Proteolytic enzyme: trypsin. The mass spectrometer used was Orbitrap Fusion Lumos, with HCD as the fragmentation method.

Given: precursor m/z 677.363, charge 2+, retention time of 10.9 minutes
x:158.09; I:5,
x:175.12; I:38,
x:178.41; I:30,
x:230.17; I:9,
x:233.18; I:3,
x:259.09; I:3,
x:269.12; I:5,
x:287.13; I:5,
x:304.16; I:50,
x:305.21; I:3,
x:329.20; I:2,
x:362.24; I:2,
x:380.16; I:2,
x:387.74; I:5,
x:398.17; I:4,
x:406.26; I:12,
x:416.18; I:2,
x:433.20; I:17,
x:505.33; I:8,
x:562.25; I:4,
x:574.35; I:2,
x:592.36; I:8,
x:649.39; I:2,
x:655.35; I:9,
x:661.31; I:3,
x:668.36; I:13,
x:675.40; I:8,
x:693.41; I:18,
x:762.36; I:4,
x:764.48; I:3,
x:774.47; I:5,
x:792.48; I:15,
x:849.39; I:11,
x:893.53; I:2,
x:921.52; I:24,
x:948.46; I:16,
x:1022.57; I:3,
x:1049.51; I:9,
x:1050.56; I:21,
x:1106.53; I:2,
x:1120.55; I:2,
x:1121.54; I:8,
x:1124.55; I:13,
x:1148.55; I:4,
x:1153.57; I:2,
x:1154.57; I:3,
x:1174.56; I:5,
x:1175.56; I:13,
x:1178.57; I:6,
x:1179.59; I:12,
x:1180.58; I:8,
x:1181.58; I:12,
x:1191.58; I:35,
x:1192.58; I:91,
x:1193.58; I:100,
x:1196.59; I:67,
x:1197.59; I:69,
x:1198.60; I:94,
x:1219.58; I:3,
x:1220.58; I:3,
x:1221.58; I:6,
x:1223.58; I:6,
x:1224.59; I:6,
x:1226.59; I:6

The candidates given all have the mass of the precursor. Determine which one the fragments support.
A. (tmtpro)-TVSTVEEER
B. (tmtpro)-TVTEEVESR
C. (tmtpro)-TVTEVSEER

Choose A, (tmtpro)-TVSTVEEER. The number of matched b and y ions is 15 for A, 6 for B and 10 for C.

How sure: 99%
Peak annotations:
mz,ion
158.09,y1-NH3
175.12,y1
287.13,y2-NH3
304.16,y2
305.21,whole tag
406.26,b1
416.18,y3-NH3
433.20,y3
505.33,b2
562.25,y4
574.35,b3-H2O
592.36,b3
661.31,y5
668.36,p-H2O²⁺
675.40,b4-H2O
693.41,b4
762.36,y6
764.48,a5
774.47,b5-H2O
792.48,b5
849.39,y7
893.53,a6
921.52,b6
948.46,y8
1022.57,a7
1050.56,b7